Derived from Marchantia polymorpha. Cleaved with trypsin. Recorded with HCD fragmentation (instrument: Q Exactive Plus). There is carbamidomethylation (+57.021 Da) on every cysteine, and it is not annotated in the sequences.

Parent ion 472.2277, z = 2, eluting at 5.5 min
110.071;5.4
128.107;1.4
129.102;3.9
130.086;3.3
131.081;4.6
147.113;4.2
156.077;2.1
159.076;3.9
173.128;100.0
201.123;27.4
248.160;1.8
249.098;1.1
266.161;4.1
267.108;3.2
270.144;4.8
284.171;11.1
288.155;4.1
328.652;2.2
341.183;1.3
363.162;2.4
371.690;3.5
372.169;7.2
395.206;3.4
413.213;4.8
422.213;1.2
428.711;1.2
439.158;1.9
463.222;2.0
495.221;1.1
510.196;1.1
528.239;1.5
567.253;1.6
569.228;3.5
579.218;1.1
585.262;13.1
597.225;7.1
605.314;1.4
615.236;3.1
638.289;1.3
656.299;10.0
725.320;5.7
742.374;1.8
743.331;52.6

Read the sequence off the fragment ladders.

The precursor ion at m/z 472.2277 carries charge 2+, so its neutral mass is 942.441 Da.

y series, C-terminal residue first, counted from water plus a proton (19.018):
y1 147.113: +128.095 = K
y2 284.171: +137.058 = H
y3 413.213: +129.042 = E
y4 528.239: +115.026 = D
y5 585.262: +57.023 = G
y6 656.299: +71.037 = A
y7 743.331: +87.032 = S
From the last y ion to the whole peptide (MH+): 200.12 = a mass that would fit L/I + S, or T + V

In the b series, reading runs from the N-terminus and begins at a proton (1.007):
b2 201.123: +200.116 = a mass that would fit L/I + S, or T + V
b3 288.155: +87.032 = S

Reading, N- to C-terminus: [gap 200.116]SAGDEHK (unresolved stretches are given as masses).

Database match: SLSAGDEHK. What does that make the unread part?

200.116 = SL (calculated 200.116)
Whole peptide: calculated 942.441 Da, measured 942.441.

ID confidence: almost certain
Explained peaks: imm H 110.071, y1-H2O+ 129.102, y1-NH3+ 130.086, int SA-CO 131.081, y1+ 147.113, int SA 159.076, a2+ 173.128, b2+ 201.123, int EH-H2O 249.098, y2-H2O+ 266.161, int EH 267.108, b3-H2O+ 270.144, y2+ 284.171, b3+ 288.155, y6++ 328.652, b4-H2O+ 341.183, y7-H2O++ 363.162, y7++ 372.169, y3-H2O+ 395.206, y3+ 413.213, y8++ 428.711, int GDEH 439.158, prec-H2O++ 463.222, y4+ 528.239, y5-H2O+ 567.253, y5+ 585.262, y6-H2O+ 638.289, y6+ 656.299, y7-H2O+ 725.320, y7+ 743.331